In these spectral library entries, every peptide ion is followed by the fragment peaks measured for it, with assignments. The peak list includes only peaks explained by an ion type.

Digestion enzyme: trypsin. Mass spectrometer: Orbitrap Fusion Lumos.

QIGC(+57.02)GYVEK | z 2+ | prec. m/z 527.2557
102.055 [76] <immonium E>
129.102 [234] <y1-H2O>
130.086 [132] <y1-NH3>
133.043 [231] <immonium C(cam)>
136.076 [120] <immonium Y>
147.112 [287] <y1>
214.155 [362] <a2>
225.124 [110] <b2-NH3>
258.145 [213] <y2-H2O>
276.156 [239] <y2>
375.224 [185] <y3>
378.173 [72] <y6^2+>
438.144 [84] <int. GC(+57.02)GY>
498.215 [86] <b5-H2O>
538.287 [81] <y4>
595.310 [498] <y5>
661.278 [249] <b6-H2O>
755.341 [107] <y6>
760.343 [218] <b7-H2O>
812.362 [1000] <y7>
889.387 [151] <b8-H2O>
Reliability: 0.99

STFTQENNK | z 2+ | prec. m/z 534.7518
120.080 [1000] <immonium F>
129.102 [311] <y1-H2O>
130.086 [66] <y1-NH3>
147.113 [154] <y1>
161.092 [417] <a2>
171.077 [117] <b2-H2O>
189.087 [352] <b2>
221.129 [289] <int. TF-CO>
230.114 [131] <int. TQ>
231.113 [61] <int. TF-H2O>
244.129 [74] <y2-NH3>
249.124 [160] <int. TF>
258.108 [59] <int. QE>
261.156 [277] <y2>
318.145 [199] <b3-H2O>
375.200 [224] <y3>
486.230 [140] <y4-H2O>
487.217 [114] <y4-NH3>
504.242 [286] <y4>
614.290 [126] <y5-H2O>
615.276 [390] <y5-NH3>
632.302 [294] <y5>
715.333 [175] <y6-H2O>
716.324 [126] <y6-NH3>
733.349 [826] <y6>
862.405 [251] <y7-H2O>
863.397 [126] <y7-NH3>
880.418 [856] <y7>
963.457 [112] <y8-H2O>
Reliability: 0.99

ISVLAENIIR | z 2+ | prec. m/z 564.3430
157.134 [22] <int. LA-CO>
159.113 [35] <int. SV-CO>
173.129 [84] <a2>
175.119 [78] <y1>
183.113 [62] <b2-H2O>
185.129 [22] <int. LA>
185.165 [63] <int. VL-CO>
187.108 [36] <int. SV>
201.123 [131] <b2>
213.160 [34] <int. VL>
244.093 [17] <int. EN>
271.176 [16] <y2-NH3>
282.181 [212] <b3-H2O>
288.203 [37] <y2>
300.192 [80] <b3>
315.130 [22] <int. AEN>
371.229 [47] <int. SVLA>
401.288 [19] <y3>
428.215 [35] <int. LAEN>
498.303 [17] <y4-NH3>
515.330 [142] <y4>
626.364 [16] <y5-H2O>
644.374 [250] <y5>
698.386 [23] <y6-NH3>
715.410 [873] <y6>
828.490 [1000] <y7>
927.565 [387] <y8>
996.589 [29] <y9-H2O>
1014.597 [562] <y9>
Reliability: 0.99

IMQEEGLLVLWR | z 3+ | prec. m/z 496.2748
158.092 [32] <y1-NH3>
175.119 [205] <y1>
185.164 [112] <int. LV-CO>
213.159 [57] <int. LV>
217.137 [93] <a2>
227.174 [31] <int. LL>
260.105 [50] <int. MQ>
344.171 [103] <y2-NH3>
361.197 [323] <y2>
373.193 [55] <b3>
387.150 [38] <int. QEE>
457.255 [47] <y3-NH3>
474.281 [935] <y3>
573.348 [1000] <y4>
686.433 [617] <y5>
688.294 [108] <b6>
773.387 [75] <a7>
801.375 [120] <b7>
856.543 [52] <y7>
1114.625 [60] <y9>
Reliability: 0.99

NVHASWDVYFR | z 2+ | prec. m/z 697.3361
136.076 [85] <immonium Y>
175.119 [138] <y1>
181.108 [60] <int. HA-CO>
186.124 [174] <a2>
187.108 [56] <int. DV-CO>
209.103 [196] <int. HA>
215.102 [35] <int. DV>
237.134 [35] <int. VH>
305.160 [32] <y2-NH3>
322.188 [43] <y2>
333.167 [147] <b3-H2O>
334.153 [38] <b3-NH3>
351.178 [165] <b3>
389.147 [38] <int. SWD>
481.255 [30] <a5>
485.247 [41] <y3>
488.210 [35] <int. SWDV>
509.251 [31] <b5>
584.319 [349] <y4>
699.345 [95] <y5>
885.431 [133] <y6>
954.447 [43] <y7-H2O>
972.457 [691] <y7>
1025.487 [55] <y8-H2O>
1026.476 [30] <y8-NH3>
1043.494 [1000] <y8>
1162.534 [91] <y9-H2O>
1180.545 [629] <y9>
Reliability: 0.99